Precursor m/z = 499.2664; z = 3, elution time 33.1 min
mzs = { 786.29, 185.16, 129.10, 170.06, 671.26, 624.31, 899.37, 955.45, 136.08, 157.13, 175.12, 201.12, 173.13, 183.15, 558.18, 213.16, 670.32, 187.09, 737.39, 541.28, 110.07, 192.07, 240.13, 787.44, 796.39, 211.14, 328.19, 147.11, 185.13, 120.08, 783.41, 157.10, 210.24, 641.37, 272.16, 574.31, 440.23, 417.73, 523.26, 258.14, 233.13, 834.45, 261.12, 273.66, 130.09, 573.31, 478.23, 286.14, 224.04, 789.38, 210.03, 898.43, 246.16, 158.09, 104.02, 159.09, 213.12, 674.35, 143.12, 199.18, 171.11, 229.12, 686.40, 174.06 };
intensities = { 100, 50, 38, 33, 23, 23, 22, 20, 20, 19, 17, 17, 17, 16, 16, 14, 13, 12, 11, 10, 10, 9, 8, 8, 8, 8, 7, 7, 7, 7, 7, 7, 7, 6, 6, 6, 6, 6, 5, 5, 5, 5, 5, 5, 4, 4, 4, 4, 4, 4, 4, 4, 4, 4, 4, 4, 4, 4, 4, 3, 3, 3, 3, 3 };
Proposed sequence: GVTVAIGDIETGHAR (0.99)
Modified residues: none; Matched intensity: 23%; Cleavages seen: 10 of 14; Residues the ladder does not order: G1-V2, V4-I6, G12-H13
Peak labels:
| m/z | ion |
|---|---|
| 129.10 | a2 |
| 955.45 | y9 |
| 175.12 | y1 |
| 670.32 | y6 |
| 541.28 | y5 |
| 110.07 | immonium H |
| 240.13 | b3-H2O |
| 783.41 | y7 |
| 157.10 | b2 |
| 272.16 | internal TVA |
| 440.23 | y4 |
| 258.14 | b3 |
| 478.23 | y9 2+ |
| 286.14 | internal IGD |
| 898.43 | y8 |
| 246.16 | y2 |
| 158.09 | y1-NH3 |

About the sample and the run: Proteolysis: trypsin. Spectra were acquired on Q Exactive HF.